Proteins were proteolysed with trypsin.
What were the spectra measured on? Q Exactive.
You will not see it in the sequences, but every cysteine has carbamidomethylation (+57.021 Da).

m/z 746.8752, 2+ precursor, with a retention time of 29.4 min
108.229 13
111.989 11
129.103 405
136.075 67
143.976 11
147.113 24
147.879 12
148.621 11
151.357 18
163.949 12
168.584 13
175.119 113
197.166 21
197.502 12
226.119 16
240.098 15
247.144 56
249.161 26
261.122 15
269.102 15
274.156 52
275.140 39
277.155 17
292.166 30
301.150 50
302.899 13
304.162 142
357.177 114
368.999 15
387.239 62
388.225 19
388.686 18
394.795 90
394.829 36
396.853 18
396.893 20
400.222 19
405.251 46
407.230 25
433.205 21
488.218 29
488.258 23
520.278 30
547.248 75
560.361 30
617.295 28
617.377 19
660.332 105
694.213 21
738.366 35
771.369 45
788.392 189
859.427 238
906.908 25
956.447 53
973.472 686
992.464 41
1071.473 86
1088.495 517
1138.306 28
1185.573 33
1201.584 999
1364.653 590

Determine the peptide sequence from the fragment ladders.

The precursor is at m/z 746.8752, its charge is 2+, and its neutral mass is 1491.736 Da.

y ladder, starting at 19.018 for water plus a proton, read from the C-terminus:
y1 175.119: +156.101 = R
y2 304.162: +129.043 = E
y3 433.205: +129.043 = E
y4 547.248: +114.043 = N
y5 660.332: +113.084 = L/I
y6 788.392: +128.060 = Q
y7 859.427: +71.035 = A
y8 973.472: +114.045 = N
y9 1088.495: +115.023 = D
y10 1201.584: +113.089 = L/I
y11 1364.653: +163.069 = Y
From: last y ion; to: whole peptide (MH+); difference: 128.09 = K

b series (read from the N-terminus; start 1.007, a proton):
b2 292.166: +291.159 = a gap, perhaps K + Y
b3 405.251: +113.085 = L/I
b4 520.278: +115.027 = D

This spectrum was matched to KYLDNAQLNEER, which has a computed mass of 1491.732 Da. The ladders do not distinguish L from I.

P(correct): 0.99
Annotated peaks: 136.08 is Imm-Y | 175.12 is y(1) | 249.16 is internal-YL-CO | 274.16 is b(2)-H2O | 275.14 is b(2)-NH3 | 277.16 is internal-YL | 292.17 is b(2) | 304.16 is y(2) | 357.18 is internal-LNE | 387.24 is b(3)-H2O | 388.23 is b(3)-NH3 | 405.25 is b(3) | 433.21 is y(3) | 520.28 is b(4) | 547.25 is y(4) | 617.30 is b(5)-NH3 | 660.33 is y(5) | 738.37 is precursor-NH3^2 | 771.37 is y(6)-NH3 | 788.39 is y(6) | 859.43 is y(7) | 956.45 is y(8)-NH3 | 973.47 is y(8) | 1071.47 is y(9)-NH3 | 1088.50 is y(9) | 1201.58 is y(10) | 1364.65 is y(11)